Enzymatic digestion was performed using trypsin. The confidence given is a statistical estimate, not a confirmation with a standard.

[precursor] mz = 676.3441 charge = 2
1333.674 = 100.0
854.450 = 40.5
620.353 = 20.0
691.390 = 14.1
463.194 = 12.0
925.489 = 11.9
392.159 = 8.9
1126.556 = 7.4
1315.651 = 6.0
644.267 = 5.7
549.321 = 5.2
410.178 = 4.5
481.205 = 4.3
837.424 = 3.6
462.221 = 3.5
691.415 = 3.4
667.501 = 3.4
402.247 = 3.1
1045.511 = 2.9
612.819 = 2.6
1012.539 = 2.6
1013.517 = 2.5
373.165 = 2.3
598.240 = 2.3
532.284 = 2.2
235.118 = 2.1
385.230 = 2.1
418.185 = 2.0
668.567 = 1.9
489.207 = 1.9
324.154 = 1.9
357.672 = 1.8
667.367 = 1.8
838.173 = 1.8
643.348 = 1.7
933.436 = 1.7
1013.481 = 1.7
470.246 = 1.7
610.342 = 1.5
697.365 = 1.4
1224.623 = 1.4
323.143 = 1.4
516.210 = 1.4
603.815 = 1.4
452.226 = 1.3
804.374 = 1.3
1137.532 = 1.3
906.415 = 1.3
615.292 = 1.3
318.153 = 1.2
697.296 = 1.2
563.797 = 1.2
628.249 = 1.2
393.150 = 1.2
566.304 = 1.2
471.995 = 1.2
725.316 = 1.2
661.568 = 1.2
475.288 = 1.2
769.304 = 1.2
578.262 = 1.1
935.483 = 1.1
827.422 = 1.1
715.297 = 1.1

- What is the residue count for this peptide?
  Peptide length = 12 residues.

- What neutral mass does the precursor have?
  1350.674 Da, found by subtracting 1.00728 from the m/z and multiplying the difference by 2.

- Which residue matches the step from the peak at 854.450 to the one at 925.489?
  Difference 71.039, in line with alanine (A) (residue mass 71.037).

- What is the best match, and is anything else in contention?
  1. QPNSAYAAFLNR: 99%

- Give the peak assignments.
  854.450 is y7+ | 620.353 is y5+ | 691.390 is y6+ | 925.489 is y8+ | 1126.556 is y10+ | 644.267 is b6-NH3+ | 549.321 is y4+ | 481.205 is b5-NH3+ | 837.424 is y7-NH3+ | 402.247 is y3+ | 1045.511 is b10-H2O+ | 1012.539 is y9+ | 532.284 is y4-NH3+ | 563.797 is y10++ | 715.297 is b7-NH3+

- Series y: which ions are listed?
  y3, y4, y5, y6, y7, y8, y9 and y10.

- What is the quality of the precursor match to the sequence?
  Referenced to the computed m/z of 676.3413, the error is +4.1 ppm.

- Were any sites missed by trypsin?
  No missed sites.